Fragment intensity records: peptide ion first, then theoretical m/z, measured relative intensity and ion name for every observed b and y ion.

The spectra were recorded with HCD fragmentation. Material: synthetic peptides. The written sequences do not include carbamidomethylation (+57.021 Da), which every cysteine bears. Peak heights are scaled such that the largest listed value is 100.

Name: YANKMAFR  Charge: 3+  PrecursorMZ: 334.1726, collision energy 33
175.119:37 [y1]
235.108:6 [b2]
322.187:17 [y2]
326.684:6 [y5^2]
393.224:89 [y3]
524.265:100 [y4]
652.360:34 [y5]
766.403:3 [y6]

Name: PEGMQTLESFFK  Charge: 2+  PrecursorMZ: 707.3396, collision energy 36
147.113:35 [y1]
227.103:63 [b2]
284.124:100 [b3]
294.181:59 [y2]
415.165:14 [b4]
441.250:22 [y3]
528.282:61 [y4]
543.223:15 [b5]
644.271:10 [b6]
657.324:31 [y5]
757.355:6 [b7]
770.408:26 [y6]
871.456:38 [y7]
886.398:6 [b8]
973.430:6 [b9]
999.515:17 [y8]
1130.555:8 [y9]
1187.577:38 [y10]
1316.619:17 [y11]

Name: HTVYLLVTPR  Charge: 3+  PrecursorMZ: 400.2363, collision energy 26
175.119:9 [y1]
187.113:3 [y3^2]
236.648:4 [y4^2]
239.114:11 [b2]
272.172:21 [y2]
293.190:3 [y5^2]
338.182:13 [b3]
373.219:53 [y3]
472.288:100 [y4]
501.246:47 [b4]
585.372:41 [y5]
614.330:63 [b5]
698.456:2 [y6]
727.414:23 [b6]

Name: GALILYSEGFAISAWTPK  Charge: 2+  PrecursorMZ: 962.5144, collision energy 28
147.113:4 [y1]
242.150:85 [b3]
244.166:54 [y2]
345.213:46 [y3]
355.234:100 [b4]
468.318:40 [b5]
531.293:13 [y4]
602.330:16 [y5]
631.381:22 [b6]
689.362:55 [y6]
718.413:6 [b7]
728.859:1 [y13^2]
785.401:4 [y14^2]
802.446:26 [y7]
847.456:5 [b8]
873.483:34 [y8]
904.477:5 [b9]
1020.551:20 [y9]
1051.546:7 [b10]
1077.573:67 [y10]
1122.583:9 [b11]
1206.615:31 [y11]
1235.667:5 [b12]
1293.647:81 [y12]
1322.699:1 [b13]
1456.711:70 [y13]
1569.795:34 [y14]

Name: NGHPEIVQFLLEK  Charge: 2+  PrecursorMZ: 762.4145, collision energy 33
147.113:19 [y1]
276.155:18 [y2]
309.131:100 [b3]
374.193:2 [b7^2]
389.239:16 [y3]
406.183:3 [b4]
438.222:10 [b8^2]
502.324:10 [y4]
511.756:10 [b9^2]
535.226:7 [b5]
568.298:4 [b10^2]
608.353:11 [y10^2]
648.310:10 [b6]
649.392:11 [y5]
676.882:17 [y11^2]
705.393:4 [y12^2]
747.378:11 [b7]
777.451:9 [y6]
875.437:19 [b8]
876.519:9 [y7]
989.603:8 [y8]
1022.505:18 [b9]
1118.646:8 [y9]
1135.589:12 [b10]
1215.698:89 [y10]
1248.674:5 [b11]
1377.716:4 [b12]

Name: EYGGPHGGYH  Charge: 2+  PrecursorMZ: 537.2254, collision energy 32
156.077:100 [y1]
285.625:5 [y5^2]
293.113:10 [b2]
319.140:7 [y2]
334.151:20 [y6^2]
362.662:19 [y7^2]
376.162:6 [y3]
391.172:55 [y8^2]
433.183:50 [y4]
472.704:36 [y9^2]
570.242:17 [y5]
667.295:19 [y6]
724.316:13 [y7]
781.338:60 [y8]
918.374:16 [b9]
944.401:7 [y9]

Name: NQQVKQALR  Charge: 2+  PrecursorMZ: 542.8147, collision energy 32
175.119:35 [y1]
243.109:65 [b2]
288.203:11 [y2]
308.200:3 [y5^2]
357.735:2 [y6^2]
359.240:25 [y3]
371.167:44 [b3]
421.764:15 [y7^2]
470.236:13 [b4]
485.793:24 [y8^2]
487.299:57 [y4]
615.394:85 [y5]
714.462:78 [y6]
726.389:3 [b6]
797.426:3 [b7]
842.521:100 [y7]
910.510:4 [b8]
970.579:2 [y8]

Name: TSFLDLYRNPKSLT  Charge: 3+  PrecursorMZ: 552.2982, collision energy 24
120.066:4 [y1]
189.087:28 [b2]
336.155:4 [b3]
489.772:3 [y8^2]
545.329:2 [y5]
603.828:24 [y10^2]
659.372:2 [y6]
660.370:38 [y11^2]
711.872:2 [b12^2]
733.904:100 [y12^2]
768.414:6 [b13^2]
777.420:26 [y13^2]

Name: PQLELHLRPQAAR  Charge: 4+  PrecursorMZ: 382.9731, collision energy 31
175.119:32 [y1]
226.119:23 [b2]
246.156:6 [y2]
271.656:4 [y5^2]
316.854:49 [y8^3]
317.193:34 [y3]
339.203:12 [b3]
349.706:20 [y6^2]
354.549:14 [y9^3]
359.698:2 [b6^2]
397.563:3 [y10^3]
406.248:100 [y7^2]
435.258:10 [y11^3]
445.252:5 [y4]
468.245:14 [b4]
474.778:76 [y8^2]
531.320:40 [y9^2]
542.305:28 [y5]
595.841:53 [y10^2]
652.383:11 [y11^2]